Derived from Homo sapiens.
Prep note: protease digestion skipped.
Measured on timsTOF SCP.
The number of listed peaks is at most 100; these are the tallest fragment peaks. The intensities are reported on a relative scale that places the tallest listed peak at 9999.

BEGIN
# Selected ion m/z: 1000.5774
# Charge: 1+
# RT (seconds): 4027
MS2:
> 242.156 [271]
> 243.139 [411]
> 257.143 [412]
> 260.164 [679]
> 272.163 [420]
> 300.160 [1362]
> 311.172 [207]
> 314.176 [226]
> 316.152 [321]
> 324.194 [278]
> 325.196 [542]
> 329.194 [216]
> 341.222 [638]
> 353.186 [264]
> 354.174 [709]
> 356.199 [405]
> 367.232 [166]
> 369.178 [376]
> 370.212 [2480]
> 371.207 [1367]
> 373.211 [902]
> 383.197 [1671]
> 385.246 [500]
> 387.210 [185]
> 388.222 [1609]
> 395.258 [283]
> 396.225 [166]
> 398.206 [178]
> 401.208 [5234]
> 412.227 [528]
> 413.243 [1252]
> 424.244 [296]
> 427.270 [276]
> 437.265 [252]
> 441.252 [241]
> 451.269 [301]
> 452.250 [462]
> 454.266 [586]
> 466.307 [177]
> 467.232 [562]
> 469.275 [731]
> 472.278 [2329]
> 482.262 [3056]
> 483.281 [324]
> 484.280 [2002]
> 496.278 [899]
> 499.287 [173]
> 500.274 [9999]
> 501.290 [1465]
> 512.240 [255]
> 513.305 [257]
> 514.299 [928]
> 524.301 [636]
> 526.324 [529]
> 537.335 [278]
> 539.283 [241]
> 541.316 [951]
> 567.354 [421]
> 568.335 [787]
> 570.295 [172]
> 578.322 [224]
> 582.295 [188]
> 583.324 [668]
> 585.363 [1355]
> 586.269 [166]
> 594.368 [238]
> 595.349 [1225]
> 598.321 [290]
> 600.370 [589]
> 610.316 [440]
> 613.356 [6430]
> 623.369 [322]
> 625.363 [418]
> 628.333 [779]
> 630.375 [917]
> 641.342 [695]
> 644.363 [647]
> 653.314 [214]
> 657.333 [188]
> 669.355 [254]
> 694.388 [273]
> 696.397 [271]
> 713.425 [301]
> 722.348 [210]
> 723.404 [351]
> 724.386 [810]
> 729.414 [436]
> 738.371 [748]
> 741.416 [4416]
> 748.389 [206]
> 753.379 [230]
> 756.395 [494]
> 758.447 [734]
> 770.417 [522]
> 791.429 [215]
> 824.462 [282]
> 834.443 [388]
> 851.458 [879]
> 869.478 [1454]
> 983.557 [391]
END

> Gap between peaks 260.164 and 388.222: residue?
The observed gap, 128.058, agrees with the residue mass of glutamine (Q), 128.059.

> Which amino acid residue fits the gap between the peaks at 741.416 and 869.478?
The gap amounts to 128.062; the matching residue is glutamine (Q) at residue mass 128.059.

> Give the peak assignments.
242.156 (y2-H2O) | 260.164 (y2) | 272.163 (b3) | 300.160 (internal AEV) | 314.176 (internal LAE) | 341.222 (internal VLQ) | 370.212 (y3-H2O) | 373.211 (a4) | 383.197 (b4-H2O) | 388.222 (y3) | 401.208 (b4) | 413.243 (internal LAEV) | 469.275 (internal VLQQ) | 472.278 (a5) | 482.262 (b5-H2O) | 484.280 (y4-NH3) | 500.274 (b5) | 585.363 (a6) | 595.349 (b6-H2O) | 600.370 (y5) | 613.356 (b6) | 713.425 (a7) | 723.404 (b7-H2O) | 724.386 (b7-NH3) | 729.414 (y6) | 741.416 (b7) | 851.458 (b8-H2O) | 869.478 (b8) | 983.557 (prec-NH3)

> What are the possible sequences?
SLAEVLQQL
Assignment confidence: confident, 99%

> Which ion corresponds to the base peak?
The signal at m/z 500.274 corresponds to b5, namely the first 5 residues (SLAEV), charge 1+.

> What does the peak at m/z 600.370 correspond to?
m/z 600.370 is assigned as y5, that is, the last 5 residues (VLQQL), charge 1+.